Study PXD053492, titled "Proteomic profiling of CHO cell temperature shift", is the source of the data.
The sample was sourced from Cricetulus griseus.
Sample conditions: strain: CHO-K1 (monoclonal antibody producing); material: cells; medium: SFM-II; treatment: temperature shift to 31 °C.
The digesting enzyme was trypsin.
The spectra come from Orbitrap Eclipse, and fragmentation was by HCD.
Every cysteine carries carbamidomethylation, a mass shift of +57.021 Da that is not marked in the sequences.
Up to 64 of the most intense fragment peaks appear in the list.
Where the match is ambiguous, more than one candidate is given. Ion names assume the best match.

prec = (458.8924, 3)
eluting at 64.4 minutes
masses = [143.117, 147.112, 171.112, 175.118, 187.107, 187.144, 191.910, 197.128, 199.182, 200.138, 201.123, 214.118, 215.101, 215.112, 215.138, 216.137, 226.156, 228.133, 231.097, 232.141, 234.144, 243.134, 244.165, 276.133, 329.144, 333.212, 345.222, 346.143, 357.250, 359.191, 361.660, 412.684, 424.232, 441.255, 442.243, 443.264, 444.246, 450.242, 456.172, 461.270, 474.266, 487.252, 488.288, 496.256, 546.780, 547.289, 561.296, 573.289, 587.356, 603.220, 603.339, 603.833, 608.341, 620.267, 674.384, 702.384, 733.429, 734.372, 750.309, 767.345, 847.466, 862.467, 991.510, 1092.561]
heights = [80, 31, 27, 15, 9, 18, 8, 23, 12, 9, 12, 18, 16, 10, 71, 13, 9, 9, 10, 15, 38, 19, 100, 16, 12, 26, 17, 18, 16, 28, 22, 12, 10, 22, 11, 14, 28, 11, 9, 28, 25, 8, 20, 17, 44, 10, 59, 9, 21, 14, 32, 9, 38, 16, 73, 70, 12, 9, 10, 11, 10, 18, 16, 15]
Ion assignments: 147.112 is y1 | 216.137 is y2-H2O | 234.144 is y2 | 333.212 is y3 | 443.264 is y4-H2O | 444.246 is y4-NH3 | 461.270 is y4 | 608.341 is y5 | 620.267 is b5 | 750.309 is b6-NH3
Sequence: FKDDNFFQVSK (99%)
Molecular formula: C64H91N15O19
Explained intensity: 17%
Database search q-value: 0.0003
From protein: Riboflavin kinase (Rfk, A0A8C2LZT1)
Protein positions: 138-148
Looks chimeric with: GGVDVMLPK, charge 2, m/z 458.25; its peaks: 214.118 is b3 | 244.165 is y2 | 329.144 is b4 | 357.250 is y3 | 488.288 is y4 | 587.356 is y5 | 702.384 is y6